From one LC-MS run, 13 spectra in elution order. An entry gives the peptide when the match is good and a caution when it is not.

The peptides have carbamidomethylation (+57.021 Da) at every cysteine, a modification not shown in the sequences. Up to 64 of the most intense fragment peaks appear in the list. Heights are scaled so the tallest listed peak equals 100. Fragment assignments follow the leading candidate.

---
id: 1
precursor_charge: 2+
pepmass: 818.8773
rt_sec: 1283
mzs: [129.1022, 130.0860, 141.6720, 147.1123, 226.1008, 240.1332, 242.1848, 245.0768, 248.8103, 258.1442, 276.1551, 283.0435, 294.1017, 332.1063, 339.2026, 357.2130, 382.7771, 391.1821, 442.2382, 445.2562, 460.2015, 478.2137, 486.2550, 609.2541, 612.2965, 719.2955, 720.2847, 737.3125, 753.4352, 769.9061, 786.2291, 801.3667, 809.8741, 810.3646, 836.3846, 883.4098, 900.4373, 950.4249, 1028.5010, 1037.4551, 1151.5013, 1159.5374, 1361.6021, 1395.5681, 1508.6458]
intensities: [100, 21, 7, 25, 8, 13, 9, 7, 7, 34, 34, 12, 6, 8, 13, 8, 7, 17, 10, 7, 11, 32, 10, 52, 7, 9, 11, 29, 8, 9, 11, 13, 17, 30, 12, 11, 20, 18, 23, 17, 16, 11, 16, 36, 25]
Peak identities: 129.1022: y1-H2O, 609.2541: y5, 1395.5681: y12, 258.1442: y2-H2O, 276.1551: y2, 478.2137: y4, 810.3646: precursor-NH3 2+, 737.3125: y6, 147.1123: y1, 1508.6458: y13, 1028.5010: b9, 130.0860: y1-NH3, 900.4373: b8, 950.4249: y8, 1037.4551: y9, 809.8741: precursor-H2O 2+, 391.1821: y3, 1151.5013: y10, 1361.6021: b12, 339.2026: b3-H2O, 801.3667: b7, 836.3846: y7, 883.4098: b8-NH3, 460.2015: y4-H2O, 720.2847: y6-NH3, 1159.5374: b10, 486.2550: b4, 719.2955: y6-H2O, 242.1848: b2, 332.1063: int SDE, 357.2130: b3, 245.0768: int DE
Top candidate: KLDENSNVQMSDEK - 99%
Modified residues: none; Matched intensity: 86%; From protein: Cytochrome P450 1A1 (cyp1a1, O42457); Residues: 298-311

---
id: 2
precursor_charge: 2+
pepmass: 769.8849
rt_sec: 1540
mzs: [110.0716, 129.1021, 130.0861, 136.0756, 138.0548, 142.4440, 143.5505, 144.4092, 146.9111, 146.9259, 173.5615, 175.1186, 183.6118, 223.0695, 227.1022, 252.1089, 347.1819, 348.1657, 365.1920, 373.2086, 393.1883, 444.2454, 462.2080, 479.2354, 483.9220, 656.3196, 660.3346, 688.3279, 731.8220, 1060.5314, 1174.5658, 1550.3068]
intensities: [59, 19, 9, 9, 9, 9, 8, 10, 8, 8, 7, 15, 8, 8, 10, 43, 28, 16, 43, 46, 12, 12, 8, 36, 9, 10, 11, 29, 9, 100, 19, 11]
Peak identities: 1060.5314: y10, 110.0716: imm. H, 373.2086: y3, 252.1089: int HN, 365.1920: b3, 479.2354: b4, 347.1819: b3-H2O, 1174.5658: y11, 129.1021: y1-H2O, 348.1657: b3-NH3, 444.2454: y4, 656.3196: y12 2+, 227.1022: int PE, 130.0861: y1-NH3, 136.0756: imm. Y, 462.2080: b4-NH3
Top candidate: NLHNPPTASYAPEK - 90%
Modified residues: none; Matched intensity: 74%; From protein: Kynurenine/alpha-aminoadipate aminotransferase, mitochondrial (AADAT, A0A671W152); Residues: 93-106

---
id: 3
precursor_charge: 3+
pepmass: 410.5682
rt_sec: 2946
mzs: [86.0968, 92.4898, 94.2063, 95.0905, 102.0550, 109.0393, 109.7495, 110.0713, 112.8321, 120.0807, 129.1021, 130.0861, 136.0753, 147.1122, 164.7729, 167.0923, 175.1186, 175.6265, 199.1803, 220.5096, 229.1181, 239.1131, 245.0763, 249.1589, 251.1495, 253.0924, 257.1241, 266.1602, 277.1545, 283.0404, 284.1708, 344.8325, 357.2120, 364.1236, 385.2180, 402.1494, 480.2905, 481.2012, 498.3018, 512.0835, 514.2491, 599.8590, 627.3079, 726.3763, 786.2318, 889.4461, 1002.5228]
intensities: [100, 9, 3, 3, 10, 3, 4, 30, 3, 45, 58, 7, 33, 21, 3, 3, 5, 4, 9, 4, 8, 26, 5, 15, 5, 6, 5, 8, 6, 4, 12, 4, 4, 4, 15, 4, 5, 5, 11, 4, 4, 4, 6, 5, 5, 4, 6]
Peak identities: 86.0968: imm. L/I, 129.1021: y1-H2O, 120.0807: imm. F, 110.0713: imm. H, 239.1131: int TH, 147.1122: y1, 385.2180: y3, 284.1708: y2, 498.3018: y4, 102.0550: imm. E, 266.1602: y2-H2O, 229.1181: int LD, 130.0861: y1-NH3, 1002.5228: y8, 245.0763: int DE, 480.2905: y4-H2O, 357.2120: int KLD, 889.4461: y7
Top candidate: VKLDEFITHK - 99%
Modified residues: none; Matched intensity: 69%; From protein: Alcohol dehydrogenase 1-like (LOC115566408, A0A671WYC0); Residues: 372-381

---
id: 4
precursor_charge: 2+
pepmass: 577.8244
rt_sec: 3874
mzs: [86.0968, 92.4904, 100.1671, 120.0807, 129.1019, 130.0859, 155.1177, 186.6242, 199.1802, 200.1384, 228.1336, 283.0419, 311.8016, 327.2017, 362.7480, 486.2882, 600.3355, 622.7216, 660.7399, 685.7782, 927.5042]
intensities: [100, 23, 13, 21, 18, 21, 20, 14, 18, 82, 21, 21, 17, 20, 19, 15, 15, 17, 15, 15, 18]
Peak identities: 86.0968: imm. L/I, 200.1384: a2, 228.1336: b2, 130.0859: y1-NH3, 327.2017: b3, 927.5042: y8, 129.1019: y1-H2O, 486.2882: y4, 600.3355: y5
Top candidate: NIVLDNPEIK - 90%
Modified residues: none; Matched intensity: 59%; From protein: Protein-glutamine gamma-glutamyltransferase 2 (TGM2, A0A671XK09); Residues: 577-586

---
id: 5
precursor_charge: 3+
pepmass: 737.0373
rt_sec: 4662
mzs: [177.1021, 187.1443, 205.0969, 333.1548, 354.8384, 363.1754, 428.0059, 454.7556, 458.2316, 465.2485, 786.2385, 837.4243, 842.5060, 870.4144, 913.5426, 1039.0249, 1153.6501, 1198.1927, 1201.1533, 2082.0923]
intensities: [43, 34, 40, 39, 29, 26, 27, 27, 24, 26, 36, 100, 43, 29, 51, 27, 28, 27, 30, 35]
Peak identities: 837.4243: y7, 177.1021: a2, 205.0969: b2, 333.1548: b3, 465.2485: y4
Top candidate: GFQVAPEHHNAAIPFQFNGK - 60% or something unlisted - 40%

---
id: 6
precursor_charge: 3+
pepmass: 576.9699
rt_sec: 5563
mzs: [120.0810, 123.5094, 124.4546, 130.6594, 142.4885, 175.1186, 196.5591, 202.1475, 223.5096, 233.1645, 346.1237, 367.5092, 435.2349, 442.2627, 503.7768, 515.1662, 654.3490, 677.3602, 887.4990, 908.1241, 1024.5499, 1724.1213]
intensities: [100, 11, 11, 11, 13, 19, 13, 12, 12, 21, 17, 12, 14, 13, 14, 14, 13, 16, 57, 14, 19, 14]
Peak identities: 120.0810: imm. F, 887.4990: y7, 233.1645: a2, 175.1186: y1, 1024.5499: y8, 346.1237: int SEE, 677.3602: y5, 503.7768: y8-H2O 2+, 435.2349: y3
Top candidate: FLSEEVHPLLEPYR - 90%
Modified residues: none; Matched intensity: 63%; From protein: Adenylosuccinate lyase (ADSL, A0A671WJR6); Residues: 480-493

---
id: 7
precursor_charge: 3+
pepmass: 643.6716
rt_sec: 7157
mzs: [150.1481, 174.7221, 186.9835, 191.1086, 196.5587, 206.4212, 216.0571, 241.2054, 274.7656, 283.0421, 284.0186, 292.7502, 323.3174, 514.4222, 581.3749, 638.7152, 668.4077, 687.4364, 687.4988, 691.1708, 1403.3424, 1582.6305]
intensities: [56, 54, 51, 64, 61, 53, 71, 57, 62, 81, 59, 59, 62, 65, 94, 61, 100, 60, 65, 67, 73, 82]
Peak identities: 668.4077: y6, 581.3749: y5
Top candidate: LSDSVVMESALESPIPVR - 60% or something unlisted - 40%

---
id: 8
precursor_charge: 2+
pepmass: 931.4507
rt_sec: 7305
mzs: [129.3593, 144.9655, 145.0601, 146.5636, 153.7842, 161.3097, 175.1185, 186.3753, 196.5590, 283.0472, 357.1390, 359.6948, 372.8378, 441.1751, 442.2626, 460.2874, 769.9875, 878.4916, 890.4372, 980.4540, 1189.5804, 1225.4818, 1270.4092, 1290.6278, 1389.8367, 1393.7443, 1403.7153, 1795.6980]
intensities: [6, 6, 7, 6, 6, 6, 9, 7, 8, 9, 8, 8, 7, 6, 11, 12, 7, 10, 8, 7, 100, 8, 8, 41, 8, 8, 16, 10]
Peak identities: 1189.5804: y10, 1290.6278: y11, 1403.7153: y12, 460.2874: y4, 175.1185: y1, 890.4372: y7, 145.0601: int SG, 441.1751: b5-H2O
Top candidate: DASGQLTPTTWEDALTR - 90%
Modified residues: none; Matched intensity: 56%; From protein: NADH-ubiquinone oxidoreductase 75 kDa subunit, mitochondrial (NDUFS1, A0A671UI22); Residues: 331-347

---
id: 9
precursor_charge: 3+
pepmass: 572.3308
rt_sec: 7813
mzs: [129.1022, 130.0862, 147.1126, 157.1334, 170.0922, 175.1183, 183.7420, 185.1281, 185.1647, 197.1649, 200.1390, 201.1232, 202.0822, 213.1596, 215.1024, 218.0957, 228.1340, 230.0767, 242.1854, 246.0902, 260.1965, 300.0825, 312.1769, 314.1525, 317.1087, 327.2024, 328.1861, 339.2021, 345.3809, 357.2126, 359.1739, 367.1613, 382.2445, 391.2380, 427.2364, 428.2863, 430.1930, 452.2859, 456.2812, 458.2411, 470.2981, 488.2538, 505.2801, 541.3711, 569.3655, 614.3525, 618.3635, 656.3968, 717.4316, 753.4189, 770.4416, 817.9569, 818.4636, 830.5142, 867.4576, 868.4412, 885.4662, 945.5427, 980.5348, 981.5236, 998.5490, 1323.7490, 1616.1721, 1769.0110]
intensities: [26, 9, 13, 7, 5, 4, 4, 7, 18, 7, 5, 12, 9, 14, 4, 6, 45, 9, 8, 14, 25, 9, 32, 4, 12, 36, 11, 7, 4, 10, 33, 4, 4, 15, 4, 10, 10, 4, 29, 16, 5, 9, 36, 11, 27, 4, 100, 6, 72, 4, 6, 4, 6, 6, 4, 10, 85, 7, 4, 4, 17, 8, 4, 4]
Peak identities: 618.3635: y5, 885.4662: b8, 717.4316: y6, 228.1340: int IN, 327.2024: int VIN, 505.2801: y4, 359.1739: int INM, 456.2812: b4, 569.3655: b5, 129.1022: y1-H2O, 260.1965: y2, 185.1647: int VL-CO, 998.5490: b9, 458.2411: int VINM, 391.2380: y3, 213.1596: int VL, 246.0902: int NM, 147.1126: y1, 317.1087: int SND, 201.1232: int LS, 328.1861: int LDV, 541.3711: a5, 428.2863: a4, 430.1930: int LSND, 868.4412: b8-NH3, 357.2126: b3, 130.0862: y1-NH3, 202.0822: int SN, 488.2538: y4-NH3, 230.0767: int ND, 242.1854: b2, 339.2021: b3-H2O, 945.5427: y8, 830.5142: y7, 770.4416: b7, 656.3968: b6, 218.0957: int NM-CO, 200.1390: int IN-CO, 867.4576: b8-H2O, 980.5348: b9-H2O, 753.4189: b7-NH3, 215.1024: int DV, 981.5236: b9-NH3
Top candidate: KLDVLSNDLVINMLK - 99%
Modified residues: none; Matched intensity: 86%; From protein: Fructose-1,6-bisphosphatase 1 (fbp1b, A0A671VE97); Residues: 73-87

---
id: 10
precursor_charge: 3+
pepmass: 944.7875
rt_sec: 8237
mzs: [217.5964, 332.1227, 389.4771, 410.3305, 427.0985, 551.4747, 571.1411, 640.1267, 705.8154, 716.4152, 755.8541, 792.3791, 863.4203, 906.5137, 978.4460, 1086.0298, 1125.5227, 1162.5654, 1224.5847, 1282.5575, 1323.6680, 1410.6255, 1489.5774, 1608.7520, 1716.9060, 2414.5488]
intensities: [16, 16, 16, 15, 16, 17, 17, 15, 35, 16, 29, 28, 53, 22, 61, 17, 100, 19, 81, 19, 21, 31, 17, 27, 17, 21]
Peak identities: 1125.5227: y10, 1224.5847: y11, 978.4460: y9, 863.4203: y8, 705.8154: b12 2+, 1410.6255: b12, 792.3791: y7, 1608.7520: b14, 1323.6680: y12, 1282.5575: b11
Top candidate: DVSDYFNRDLGQVVVFDATNTTAER - 90%
Modified residues: none; Matched intensity: 62%

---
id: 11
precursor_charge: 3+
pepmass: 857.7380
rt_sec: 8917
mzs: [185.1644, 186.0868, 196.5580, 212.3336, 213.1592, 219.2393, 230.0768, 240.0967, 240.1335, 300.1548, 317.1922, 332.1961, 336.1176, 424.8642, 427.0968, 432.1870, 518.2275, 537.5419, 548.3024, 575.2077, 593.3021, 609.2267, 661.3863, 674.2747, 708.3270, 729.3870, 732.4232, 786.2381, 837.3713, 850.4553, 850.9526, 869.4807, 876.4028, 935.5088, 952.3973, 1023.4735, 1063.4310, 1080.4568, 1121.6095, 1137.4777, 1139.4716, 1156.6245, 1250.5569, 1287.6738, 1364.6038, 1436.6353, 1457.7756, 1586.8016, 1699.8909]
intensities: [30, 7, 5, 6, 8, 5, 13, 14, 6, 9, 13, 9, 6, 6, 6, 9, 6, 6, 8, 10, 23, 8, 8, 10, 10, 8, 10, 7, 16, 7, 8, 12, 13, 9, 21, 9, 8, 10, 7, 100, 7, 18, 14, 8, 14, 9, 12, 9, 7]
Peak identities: 1137.4777: y10, 593.3021: y5, 952.3973: y8, 837.3713: y7, 240.0967: b2-H2O, 1250.5569: y11, 1364.6038: y12, 317.1922: y3, 876.4028: b8, 1080.4568: y9, 674.2747: b6-H2O, 575.2077: b5-H2O, 708.3270: y6, 332.1961: int IAF, 1023.4735: b9, 1063.4310: y9-NH3, 186.0868: int QG, 336.1176: int GYD
Top candidate: EQGYDVIAFLANIGQDEDFEAAR - 99%
Modified residues: none; Matched intensity: 53%; From protein: Argininosuccinate synthase (ASS1, A0A671YR20); Residues: 52-74
Probably mixed in: VINDNFGIIEGLMSTVHAITATQK [z=3] - 213.1592: b2, 548.3024: y5, 661.3863: y6, 732.4232: y7, 869.4807: y8, 1156.6245: y11, 1287.6738: y12, 1457.7756: y14, 1699.8909: y16

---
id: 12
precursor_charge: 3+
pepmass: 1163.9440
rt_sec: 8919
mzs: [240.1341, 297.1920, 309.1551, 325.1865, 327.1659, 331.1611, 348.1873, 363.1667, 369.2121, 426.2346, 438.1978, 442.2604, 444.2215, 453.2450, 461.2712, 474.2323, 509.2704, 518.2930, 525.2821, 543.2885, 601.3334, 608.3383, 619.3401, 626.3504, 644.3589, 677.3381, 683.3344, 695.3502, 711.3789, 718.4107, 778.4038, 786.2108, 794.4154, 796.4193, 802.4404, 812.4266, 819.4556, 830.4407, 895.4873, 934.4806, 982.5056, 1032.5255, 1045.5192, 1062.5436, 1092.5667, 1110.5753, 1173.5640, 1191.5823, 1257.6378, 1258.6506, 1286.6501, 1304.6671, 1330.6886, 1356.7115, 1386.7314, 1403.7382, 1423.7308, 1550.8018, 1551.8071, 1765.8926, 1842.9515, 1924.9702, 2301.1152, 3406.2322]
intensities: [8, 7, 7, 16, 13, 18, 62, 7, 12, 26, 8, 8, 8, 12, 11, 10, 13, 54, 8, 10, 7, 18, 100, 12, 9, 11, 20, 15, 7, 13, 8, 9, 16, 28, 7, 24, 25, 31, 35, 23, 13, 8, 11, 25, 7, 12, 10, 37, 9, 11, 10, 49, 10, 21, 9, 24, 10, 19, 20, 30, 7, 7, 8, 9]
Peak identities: 619.3401: y6, 348.1873: y3, 518.2930: y5, 1304.6671: y12, 1191.5823: y11, 830.4407: b8, 1765.8926: y16, 426.2346: b5-H2O, 819.4556: y8, 1062.5436: y10, 812.4266: b8-H2O, 1403.7382: y13, 934.4806: y9, 1551.8071: y14 isotope, 1550.8018: y14, 331.1611: y3-NH3, 325.1865: int PGAV, 327.1659: b4-H2O, 718.4107: y7, 453.2450: int PGAVQ, 626.3504: b7-H2O, 461.2712: y4, 1045.5192: y10-NH3, 1173.5640: y11-H2O, 1286.6501: y12-H2O, 1423.7308: y26 2+, 1330.6886: y25 2+, 644.3589: b7, 240.1341: b3-H2O, 601.3334: y6-H2O, 363.1667: int SQF, 802.4404: a8
Top candidate: GVTSVSLWPGAVQTELVSQFVLEQDTVTGINSK - 90%
Modified residues: none; Matched intensity: 66%; From protein: Dehydrogenase/reductase (SDR family) member 1 (DHRS1, A0A671XF69); Residues: 183-215

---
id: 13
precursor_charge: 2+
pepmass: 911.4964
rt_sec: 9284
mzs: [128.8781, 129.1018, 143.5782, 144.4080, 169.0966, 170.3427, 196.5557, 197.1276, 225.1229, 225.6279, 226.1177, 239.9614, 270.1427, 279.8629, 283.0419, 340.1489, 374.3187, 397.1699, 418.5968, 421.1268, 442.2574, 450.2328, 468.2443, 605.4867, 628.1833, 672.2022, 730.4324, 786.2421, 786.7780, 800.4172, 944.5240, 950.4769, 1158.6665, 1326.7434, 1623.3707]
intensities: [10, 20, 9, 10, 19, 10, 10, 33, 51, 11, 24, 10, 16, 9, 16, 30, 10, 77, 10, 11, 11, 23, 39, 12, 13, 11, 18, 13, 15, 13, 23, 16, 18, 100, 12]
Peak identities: 1326.7434: y12, 397.1699: b4, 225.1229: b2, 197.1276: a2, 340.1489: b3, 944.5240: y8, 129.1018: y1-H2O, 169.0966: int PA, 730.4324: y6, 1158.6665: y10, 270.1427: int PAT
Top candidate: [Gln->pyro-Glu]-QLDGVPATLDVLEEIVK - 90%
Modified residues: cyclisation to pyroglutamate on the N-terminus; Matched intensity: 55%; From protein: (S)-2-hydroxy-acid oxidase (hao1, A0A671VAE1); Residues: 268-284

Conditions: The biological material was derived from Sparus aurata. Proteolytic enzyme: trypsin. Spectra from Q Exactive.